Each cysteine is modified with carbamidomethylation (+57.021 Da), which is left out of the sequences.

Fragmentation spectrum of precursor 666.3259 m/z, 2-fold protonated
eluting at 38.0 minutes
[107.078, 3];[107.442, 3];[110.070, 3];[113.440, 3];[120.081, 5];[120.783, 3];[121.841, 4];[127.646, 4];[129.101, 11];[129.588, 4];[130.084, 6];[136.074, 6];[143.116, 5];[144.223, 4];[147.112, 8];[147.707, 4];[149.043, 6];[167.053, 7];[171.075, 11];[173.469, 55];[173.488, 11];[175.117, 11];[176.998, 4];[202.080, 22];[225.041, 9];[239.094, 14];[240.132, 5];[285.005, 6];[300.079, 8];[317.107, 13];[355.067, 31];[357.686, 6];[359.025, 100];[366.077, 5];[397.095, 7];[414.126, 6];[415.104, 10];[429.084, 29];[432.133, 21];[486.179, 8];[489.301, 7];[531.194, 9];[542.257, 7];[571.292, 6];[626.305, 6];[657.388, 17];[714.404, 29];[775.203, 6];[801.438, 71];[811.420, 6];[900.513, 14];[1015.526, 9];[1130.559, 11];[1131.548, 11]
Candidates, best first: {"SNDDVSGPATQLK": "99%"}
Elemental formula: C54H90N16O23
Precursor error: +0.6 ppm
Share of listed intensity explained: 39%
Observed mass: 1330.637 Da
Identified fragments:
[107.078, 3] none;[107.442, 3] none;[110.070, 3] none;[113.440, 3] none;[120.081, 5] none;[120.783, 3] none;[121.841, 4] none;[127.646, 4] none;[129.101, 11] y1-H2O;[129.588, 4] none;[130.084, 6] y1-NH3;[136.074, 6] none;[143.116, 5] none;[144.223, 4] none;[147.112, 8] y1;[147.707, 4] none;[149.043, 6] none;[167.053, 7] none;[171.075, 11] none;[173.469, 55] none;[173.488, 11] none;[175.117, 11] none;[176.998, 4] none;[202.080, 22] b2;[225.041, 9] none;[239.094, 14] none;[240.132, 5] none;[285.005, 6] none;[300.079, 8] b3-NH3;[317.107, 13] b3;[355.067, 31] none;[357.686, 6] none;[359.025, 100] none;[366.077, 5] none;[397.095, 7] none;[414.126, 6] b4-H2O;[415.104, 10] b4-NH3;[429.084, 29] none;[432.133, 21] b4;[486.179, 8] none;[489.301, 7] y4;[531.194, 9] b5;[542.257, 7] none;[571.292, 6] none;[626.305, 6] none;[657.388, 17] y6;[714.404, 29] y7;[775.203, 6] none;[801.438, 71] y8;[811.420, 6] none;[900.513, 14] y9;[1015.526, 9] y10;[1130.559, 11] y11;[1131.548, 11] none

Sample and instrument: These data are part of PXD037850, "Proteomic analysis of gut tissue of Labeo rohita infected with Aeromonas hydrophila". Sample: Labeo rohita. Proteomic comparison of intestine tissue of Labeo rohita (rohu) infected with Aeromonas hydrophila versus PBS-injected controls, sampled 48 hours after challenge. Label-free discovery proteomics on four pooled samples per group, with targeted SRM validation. Conditions of this sample: material: intestine tissue; treatment: vehicle (PBS injection); time: 48 hours post infection. The peptides result from digestion with trypsin. The measurements used Orbitrap Fusion as the mass spectrometer and HCD for fragmentation.